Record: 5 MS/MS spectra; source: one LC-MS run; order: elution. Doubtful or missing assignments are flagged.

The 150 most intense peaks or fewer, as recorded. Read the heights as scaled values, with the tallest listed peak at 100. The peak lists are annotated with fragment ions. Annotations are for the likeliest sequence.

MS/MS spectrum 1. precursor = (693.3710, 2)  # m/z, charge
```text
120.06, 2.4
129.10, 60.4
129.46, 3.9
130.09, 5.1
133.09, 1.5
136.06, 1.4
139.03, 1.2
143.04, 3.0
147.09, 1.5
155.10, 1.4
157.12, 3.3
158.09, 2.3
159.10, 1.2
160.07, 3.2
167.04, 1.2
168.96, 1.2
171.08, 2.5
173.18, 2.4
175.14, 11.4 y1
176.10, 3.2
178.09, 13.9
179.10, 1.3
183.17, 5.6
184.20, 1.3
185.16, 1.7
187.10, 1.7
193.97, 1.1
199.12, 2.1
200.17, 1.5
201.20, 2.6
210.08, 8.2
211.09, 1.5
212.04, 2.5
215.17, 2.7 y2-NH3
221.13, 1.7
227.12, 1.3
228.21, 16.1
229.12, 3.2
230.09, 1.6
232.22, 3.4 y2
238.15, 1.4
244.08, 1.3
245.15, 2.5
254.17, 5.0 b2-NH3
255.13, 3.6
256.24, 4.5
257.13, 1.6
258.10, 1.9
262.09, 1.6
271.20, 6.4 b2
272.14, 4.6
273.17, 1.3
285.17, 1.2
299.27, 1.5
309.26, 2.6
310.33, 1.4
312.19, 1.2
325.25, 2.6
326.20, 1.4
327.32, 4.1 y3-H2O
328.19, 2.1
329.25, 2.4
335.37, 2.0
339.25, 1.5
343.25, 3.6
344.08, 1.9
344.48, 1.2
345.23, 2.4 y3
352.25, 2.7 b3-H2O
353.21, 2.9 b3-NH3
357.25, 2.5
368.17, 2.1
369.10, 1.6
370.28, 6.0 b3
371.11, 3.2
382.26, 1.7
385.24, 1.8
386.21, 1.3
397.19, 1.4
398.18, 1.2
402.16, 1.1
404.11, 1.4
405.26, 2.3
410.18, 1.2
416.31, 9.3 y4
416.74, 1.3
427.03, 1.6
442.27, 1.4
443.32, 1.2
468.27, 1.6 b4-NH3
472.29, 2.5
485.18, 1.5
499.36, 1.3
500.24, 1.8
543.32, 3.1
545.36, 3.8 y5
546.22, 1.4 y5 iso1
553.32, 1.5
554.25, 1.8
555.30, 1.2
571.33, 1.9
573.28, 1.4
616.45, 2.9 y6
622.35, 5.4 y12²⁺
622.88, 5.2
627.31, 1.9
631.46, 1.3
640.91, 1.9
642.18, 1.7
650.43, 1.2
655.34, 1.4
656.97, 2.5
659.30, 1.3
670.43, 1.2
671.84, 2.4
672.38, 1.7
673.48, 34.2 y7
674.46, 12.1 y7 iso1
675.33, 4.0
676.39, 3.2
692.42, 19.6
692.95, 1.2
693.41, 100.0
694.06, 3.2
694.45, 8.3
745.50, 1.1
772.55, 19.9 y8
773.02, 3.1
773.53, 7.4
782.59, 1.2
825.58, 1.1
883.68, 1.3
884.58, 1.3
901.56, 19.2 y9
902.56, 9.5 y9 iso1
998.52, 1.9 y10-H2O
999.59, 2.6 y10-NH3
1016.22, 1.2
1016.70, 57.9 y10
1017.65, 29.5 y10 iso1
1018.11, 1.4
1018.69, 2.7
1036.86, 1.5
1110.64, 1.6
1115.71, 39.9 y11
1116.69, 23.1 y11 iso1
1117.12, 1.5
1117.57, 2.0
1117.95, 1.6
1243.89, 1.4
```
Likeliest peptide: [+43.0058]-VKVDEVGAEALGR, probable

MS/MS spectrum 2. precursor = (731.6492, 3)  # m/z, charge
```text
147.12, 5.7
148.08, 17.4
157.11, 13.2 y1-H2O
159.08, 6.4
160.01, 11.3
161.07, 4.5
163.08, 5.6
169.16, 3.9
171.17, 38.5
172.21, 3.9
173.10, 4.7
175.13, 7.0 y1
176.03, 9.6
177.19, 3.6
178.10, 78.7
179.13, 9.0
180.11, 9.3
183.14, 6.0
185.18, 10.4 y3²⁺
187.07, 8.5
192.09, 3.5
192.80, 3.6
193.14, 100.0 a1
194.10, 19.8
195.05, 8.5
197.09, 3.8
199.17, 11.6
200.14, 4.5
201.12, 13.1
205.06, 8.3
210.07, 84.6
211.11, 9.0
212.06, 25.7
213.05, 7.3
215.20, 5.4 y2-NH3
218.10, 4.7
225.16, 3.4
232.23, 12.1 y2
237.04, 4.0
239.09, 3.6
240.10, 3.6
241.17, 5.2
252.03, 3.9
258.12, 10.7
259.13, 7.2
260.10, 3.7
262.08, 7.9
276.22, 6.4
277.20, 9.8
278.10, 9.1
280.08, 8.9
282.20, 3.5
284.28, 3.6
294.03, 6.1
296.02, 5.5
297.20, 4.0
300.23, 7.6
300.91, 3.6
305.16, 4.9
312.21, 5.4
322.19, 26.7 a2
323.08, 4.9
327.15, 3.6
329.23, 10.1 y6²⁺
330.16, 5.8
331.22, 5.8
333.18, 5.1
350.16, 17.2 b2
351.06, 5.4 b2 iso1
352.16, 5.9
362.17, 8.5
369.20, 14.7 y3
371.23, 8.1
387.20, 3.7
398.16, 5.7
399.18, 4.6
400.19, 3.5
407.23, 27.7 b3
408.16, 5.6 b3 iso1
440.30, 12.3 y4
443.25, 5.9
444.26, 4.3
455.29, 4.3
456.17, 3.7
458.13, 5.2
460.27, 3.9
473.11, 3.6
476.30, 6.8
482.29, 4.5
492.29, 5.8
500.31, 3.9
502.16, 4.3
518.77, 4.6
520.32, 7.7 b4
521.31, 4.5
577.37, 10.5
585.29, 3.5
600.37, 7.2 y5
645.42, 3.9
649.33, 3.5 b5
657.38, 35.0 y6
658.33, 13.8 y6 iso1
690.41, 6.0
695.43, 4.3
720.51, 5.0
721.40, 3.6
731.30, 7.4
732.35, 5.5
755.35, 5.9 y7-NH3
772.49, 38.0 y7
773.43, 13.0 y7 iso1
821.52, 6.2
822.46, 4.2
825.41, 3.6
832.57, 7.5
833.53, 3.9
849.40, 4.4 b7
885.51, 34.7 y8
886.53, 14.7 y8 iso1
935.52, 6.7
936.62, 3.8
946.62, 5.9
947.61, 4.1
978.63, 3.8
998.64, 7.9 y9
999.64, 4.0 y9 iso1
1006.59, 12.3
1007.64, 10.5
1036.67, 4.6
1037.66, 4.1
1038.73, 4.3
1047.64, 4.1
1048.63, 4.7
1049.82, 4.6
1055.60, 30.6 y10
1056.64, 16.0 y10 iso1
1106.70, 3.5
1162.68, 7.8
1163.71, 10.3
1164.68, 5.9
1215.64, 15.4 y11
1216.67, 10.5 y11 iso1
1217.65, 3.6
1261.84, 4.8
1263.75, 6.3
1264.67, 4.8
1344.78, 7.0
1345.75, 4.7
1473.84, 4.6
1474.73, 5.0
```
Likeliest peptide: [+57.0215]-YEGLEAEEC[+57.0215]GILDGC[+57.0215]AHGR, possible; else YE[+57.0215]GLEAEEC[+57.0215]GILDGC[+57.0215]AHGR, unlikely

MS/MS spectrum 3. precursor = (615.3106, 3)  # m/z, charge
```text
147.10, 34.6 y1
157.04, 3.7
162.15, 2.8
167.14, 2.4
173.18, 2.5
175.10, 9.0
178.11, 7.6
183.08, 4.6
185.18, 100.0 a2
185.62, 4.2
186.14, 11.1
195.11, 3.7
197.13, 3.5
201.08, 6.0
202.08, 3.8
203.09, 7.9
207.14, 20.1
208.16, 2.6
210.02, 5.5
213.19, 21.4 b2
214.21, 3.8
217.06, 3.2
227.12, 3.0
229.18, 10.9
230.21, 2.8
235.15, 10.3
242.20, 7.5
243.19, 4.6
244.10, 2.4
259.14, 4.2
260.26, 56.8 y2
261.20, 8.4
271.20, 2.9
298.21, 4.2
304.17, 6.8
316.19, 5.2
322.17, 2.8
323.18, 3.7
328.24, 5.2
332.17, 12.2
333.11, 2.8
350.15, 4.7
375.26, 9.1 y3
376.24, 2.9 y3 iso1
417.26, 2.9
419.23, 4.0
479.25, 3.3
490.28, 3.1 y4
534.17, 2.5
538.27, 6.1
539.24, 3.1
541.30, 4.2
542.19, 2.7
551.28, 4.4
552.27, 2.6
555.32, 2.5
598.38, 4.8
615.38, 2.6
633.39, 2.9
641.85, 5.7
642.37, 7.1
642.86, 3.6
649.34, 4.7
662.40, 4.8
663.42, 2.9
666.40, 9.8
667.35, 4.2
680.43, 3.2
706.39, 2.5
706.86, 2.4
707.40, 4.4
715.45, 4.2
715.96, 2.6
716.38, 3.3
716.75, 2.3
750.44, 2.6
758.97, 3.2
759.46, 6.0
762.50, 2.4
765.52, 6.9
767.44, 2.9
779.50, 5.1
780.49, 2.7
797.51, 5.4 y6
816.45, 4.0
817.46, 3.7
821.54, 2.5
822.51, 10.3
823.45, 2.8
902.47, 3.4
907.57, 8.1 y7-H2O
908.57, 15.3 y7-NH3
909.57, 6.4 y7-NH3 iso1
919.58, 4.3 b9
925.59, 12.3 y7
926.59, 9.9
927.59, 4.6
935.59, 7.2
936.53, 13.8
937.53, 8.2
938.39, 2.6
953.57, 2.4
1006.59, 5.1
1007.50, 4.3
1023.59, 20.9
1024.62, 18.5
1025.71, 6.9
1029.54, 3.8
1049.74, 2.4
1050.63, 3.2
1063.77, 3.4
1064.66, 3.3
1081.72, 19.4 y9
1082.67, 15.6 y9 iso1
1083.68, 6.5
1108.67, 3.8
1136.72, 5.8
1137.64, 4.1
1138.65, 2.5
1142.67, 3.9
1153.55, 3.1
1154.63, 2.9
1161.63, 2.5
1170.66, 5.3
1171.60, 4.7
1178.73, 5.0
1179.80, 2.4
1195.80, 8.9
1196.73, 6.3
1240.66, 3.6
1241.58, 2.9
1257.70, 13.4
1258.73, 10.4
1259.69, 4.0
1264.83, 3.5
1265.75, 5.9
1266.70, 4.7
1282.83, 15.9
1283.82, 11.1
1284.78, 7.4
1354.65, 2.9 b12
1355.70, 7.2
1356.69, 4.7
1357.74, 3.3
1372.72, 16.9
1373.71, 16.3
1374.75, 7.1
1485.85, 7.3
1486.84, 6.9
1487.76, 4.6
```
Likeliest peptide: VLNSFSDGVQH[+57.0215]LDDLK, possible; else VLNSFSDGVQHLD[+57.0215]DLK, unlikely

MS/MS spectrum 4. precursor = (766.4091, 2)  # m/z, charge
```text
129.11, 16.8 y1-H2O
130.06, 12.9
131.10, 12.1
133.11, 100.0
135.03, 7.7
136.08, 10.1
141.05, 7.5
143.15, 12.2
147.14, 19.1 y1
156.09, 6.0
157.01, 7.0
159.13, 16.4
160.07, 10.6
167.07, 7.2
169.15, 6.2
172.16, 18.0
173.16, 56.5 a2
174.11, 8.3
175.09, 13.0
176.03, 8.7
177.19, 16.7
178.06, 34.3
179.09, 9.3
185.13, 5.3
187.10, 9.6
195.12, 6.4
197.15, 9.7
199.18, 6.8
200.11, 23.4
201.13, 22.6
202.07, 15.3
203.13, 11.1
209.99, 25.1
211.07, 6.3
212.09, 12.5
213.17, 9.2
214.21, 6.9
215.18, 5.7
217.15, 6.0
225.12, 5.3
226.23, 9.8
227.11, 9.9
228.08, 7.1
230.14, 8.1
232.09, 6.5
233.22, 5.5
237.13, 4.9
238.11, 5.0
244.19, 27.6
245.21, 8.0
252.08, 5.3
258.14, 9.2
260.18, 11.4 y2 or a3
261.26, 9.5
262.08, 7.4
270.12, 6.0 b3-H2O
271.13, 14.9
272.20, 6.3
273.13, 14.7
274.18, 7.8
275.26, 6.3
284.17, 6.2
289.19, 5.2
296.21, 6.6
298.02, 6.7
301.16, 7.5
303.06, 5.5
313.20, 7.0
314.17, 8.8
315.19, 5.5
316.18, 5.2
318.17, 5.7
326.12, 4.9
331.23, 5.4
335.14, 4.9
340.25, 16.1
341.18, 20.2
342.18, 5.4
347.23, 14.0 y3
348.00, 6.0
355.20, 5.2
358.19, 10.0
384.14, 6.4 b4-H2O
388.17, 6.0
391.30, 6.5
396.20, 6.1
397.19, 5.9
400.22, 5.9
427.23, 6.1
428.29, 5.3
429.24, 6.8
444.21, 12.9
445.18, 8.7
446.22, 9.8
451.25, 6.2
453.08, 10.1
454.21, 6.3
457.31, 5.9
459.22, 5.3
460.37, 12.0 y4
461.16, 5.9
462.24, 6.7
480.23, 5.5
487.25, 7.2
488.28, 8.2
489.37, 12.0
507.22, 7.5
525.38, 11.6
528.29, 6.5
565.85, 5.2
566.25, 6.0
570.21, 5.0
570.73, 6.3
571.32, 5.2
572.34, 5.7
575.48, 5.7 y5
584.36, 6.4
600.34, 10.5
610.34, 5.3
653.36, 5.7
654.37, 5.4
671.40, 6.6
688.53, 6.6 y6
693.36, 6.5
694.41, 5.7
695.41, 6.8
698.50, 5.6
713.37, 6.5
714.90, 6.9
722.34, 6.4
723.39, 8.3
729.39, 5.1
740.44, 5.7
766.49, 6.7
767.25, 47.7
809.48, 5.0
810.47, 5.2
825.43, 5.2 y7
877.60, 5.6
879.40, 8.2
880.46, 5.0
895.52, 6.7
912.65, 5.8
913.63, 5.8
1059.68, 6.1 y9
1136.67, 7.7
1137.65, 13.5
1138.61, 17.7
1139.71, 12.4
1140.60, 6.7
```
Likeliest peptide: SISNAFSHIDISLK, probable

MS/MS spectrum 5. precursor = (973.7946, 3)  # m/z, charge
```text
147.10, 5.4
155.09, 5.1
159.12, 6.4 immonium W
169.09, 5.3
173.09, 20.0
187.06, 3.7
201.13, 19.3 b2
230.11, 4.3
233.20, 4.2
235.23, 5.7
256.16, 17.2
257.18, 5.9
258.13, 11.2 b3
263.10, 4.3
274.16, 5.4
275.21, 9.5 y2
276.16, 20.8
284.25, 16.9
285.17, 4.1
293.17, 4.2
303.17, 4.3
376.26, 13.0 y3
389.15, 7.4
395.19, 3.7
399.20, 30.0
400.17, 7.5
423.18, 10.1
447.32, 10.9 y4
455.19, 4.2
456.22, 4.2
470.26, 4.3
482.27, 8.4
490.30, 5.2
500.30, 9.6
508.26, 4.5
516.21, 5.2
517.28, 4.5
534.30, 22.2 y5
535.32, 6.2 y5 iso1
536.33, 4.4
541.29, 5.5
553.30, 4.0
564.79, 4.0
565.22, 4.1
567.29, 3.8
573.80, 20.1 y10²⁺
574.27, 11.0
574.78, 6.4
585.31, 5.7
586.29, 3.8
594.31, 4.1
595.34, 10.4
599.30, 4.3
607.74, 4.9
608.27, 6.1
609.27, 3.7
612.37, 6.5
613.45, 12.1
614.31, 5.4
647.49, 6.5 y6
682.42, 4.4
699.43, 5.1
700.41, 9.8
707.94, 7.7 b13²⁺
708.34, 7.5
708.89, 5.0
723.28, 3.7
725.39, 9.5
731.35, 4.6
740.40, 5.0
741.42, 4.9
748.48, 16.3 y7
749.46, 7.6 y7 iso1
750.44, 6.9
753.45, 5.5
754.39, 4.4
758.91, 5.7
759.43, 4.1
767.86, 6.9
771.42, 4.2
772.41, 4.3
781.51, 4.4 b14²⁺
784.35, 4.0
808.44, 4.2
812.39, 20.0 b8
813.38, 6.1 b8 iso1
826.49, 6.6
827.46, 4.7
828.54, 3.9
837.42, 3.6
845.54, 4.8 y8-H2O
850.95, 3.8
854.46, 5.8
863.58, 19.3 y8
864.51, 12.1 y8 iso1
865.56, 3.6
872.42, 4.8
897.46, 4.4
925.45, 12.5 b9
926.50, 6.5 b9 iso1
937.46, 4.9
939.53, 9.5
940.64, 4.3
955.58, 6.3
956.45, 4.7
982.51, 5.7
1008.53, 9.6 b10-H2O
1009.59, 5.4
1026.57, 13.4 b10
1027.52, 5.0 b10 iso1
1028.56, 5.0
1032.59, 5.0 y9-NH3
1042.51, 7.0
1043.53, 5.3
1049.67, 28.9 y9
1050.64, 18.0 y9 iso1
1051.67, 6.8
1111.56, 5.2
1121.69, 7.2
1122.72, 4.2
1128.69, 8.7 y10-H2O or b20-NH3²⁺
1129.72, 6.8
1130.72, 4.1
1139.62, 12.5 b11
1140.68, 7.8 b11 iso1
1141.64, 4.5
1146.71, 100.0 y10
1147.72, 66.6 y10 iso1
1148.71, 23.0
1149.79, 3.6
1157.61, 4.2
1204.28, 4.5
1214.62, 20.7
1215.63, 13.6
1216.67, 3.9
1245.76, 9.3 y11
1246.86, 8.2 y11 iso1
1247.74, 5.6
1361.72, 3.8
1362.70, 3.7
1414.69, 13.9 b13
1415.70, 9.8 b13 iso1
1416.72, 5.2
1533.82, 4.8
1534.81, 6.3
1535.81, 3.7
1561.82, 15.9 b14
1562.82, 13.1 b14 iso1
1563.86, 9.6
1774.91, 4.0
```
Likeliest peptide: AEGN[+0.9840]GNMHITLC[+57.0215]DFIVPWDTLSATQK, likely; else AEGNGN[+0.9840]MHITLC[+57.0215]DFIVPWDTLSATQK, unlikely

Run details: The protein sample was treated with trypsin for digestion. The method of fragmentation was HCD. The fragment scans are low resolution (about ±0.5 m/z).